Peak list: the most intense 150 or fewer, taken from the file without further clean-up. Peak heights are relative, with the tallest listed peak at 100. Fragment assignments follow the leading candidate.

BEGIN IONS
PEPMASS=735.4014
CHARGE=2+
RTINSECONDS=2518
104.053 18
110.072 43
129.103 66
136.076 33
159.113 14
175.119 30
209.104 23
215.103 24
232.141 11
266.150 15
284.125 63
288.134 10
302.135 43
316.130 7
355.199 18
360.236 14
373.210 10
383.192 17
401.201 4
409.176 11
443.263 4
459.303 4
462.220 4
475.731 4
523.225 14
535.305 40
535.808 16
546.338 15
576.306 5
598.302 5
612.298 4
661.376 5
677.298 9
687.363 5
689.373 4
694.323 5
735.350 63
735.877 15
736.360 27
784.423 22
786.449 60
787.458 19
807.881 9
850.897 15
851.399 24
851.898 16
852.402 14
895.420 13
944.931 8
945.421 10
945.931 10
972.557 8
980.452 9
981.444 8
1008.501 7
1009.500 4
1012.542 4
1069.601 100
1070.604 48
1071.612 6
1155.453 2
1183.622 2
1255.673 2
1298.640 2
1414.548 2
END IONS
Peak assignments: 175.119 (y1); 215.103 (b2); 284.125 (b3-H2O); 302.135 (b3); 373.210 (a4); 383.192 (b4-H2O); 401.201 (b4); 443.263 (y8²⁺); 535.305 (y10²⁺); 535.808 (y10²⁺ iso1); 576.306 (y5); 786.449 (y7); 787.458 (y7 iso1); 972.557 (y9); 1069.601 (y10); 1070.604 (y10 iso1); 1071.612 (y10 iso2)
Proposed sequence: VDSVPSVPLASKDR
ID confidence: 99%
Modifications: none; Formula: C63H108N18O22; Matched intensity: 43%; Protein: Probable JmjC domain-containing histone demethylation protein 2C (Jmjd1c, Q69ZK6); Stretches of unproven order: V1-D2, P8-L9, A10-D13

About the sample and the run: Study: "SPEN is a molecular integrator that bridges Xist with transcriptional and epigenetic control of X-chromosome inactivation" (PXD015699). Taxonomy: Mus musculus. Experimental condition: material: nuclear extract; extract: GFP-trap immunoprecipitate. Protease used: trypsin. Run on Q Exactive HF-X, fragmented with HCD.